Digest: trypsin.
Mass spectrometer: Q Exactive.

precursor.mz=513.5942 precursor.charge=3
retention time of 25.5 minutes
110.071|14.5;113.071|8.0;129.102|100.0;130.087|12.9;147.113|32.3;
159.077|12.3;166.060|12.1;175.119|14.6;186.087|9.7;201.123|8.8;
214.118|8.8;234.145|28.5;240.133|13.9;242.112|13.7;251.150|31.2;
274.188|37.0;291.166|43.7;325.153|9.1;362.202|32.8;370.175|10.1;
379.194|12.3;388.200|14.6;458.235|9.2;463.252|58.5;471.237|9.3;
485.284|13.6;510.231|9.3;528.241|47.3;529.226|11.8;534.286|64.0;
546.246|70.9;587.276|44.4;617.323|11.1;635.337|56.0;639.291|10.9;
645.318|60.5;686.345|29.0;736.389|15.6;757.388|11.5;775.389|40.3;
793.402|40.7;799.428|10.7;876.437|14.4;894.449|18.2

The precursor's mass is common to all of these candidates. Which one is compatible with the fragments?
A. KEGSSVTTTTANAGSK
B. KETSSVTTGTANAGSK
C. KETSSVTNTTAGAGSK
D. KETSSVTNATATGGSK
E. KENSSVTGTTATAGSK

E

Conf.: confident
Identified fragments: y1 (147.113) | y2 (234.145) | y3 (291.166) | y4 (362.202) | y5 (463.252) | y6 (534.286) | y7 (635.337) | y8 (736.389) | y9 (793.402) | y10 (894.449) | b5 (546.246) | b6 (645.318) | y1-H2O (129.102) | y1-NH3 (130.087) | y7-H2O (617.323) | y9-H2O (775.389) | y9-H2O²⁺ (388.200) | y10-H2O (876.437) | b2-H2O (240.133) | b5-H2O (528.241) | b5-NH3 (529.226) | TG internal (159.077) | VT internal (201.123)